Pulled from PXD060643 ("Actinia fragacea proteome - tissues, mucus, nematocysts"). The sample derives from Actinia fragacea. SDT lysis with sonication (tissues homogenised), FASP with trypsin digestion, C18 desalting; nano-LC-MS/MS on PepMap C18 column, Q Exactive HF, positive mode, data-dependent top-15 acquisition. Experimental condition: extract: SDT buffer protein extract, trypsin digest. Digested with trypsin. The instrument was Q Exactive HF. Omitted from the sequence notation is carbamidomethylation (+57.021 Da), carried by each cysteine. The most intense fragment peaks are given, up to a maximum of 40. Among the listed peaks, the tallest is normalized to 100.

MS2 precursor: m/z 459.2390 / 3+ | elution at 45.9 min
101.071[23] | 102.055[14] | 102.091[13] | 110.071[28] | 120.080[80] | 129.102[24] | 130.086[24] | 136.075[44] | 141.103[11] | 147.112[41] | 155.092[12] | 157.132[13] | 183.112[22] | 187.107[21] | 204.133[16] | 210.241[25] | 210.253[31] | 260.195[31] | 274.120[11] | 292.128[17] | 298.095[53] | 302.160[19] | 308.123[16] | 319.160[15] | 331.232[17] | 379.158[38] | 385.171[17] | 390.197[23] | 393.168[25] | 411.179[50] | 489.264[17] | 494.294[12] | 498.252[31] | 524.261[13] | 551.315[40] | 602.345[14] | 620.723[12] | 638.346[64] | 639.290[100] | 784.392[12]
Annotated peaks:
147.112 → y1 +K
260.195 → y2 +I
331.232 → y3 +A
494.294 → y4 +Y
551.315 → y5 +G
638.346 → y6 +S
298.095 → b2 +HC
411.179 → b3 +I
524.261 → b4 +L
639.290 → b5 +D
129.102 → y1-H2O
130.086 → y1-NH3
393.168 → b3-H2O
187.107 → int(VS)
274.120 → int(CI)
292.128 → int(GYA)
308.123 → int(SGY)
379.158 → int(SGYA)
110.071 → imm(H)
136.075 → imm(Y)
Call: HCILDVSGYAIK
Confidence: 99%
Alternative assignments: -
Backbone bonds with an ion: 10 of 11
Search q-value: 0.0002
Observed mass: 1374.695 Da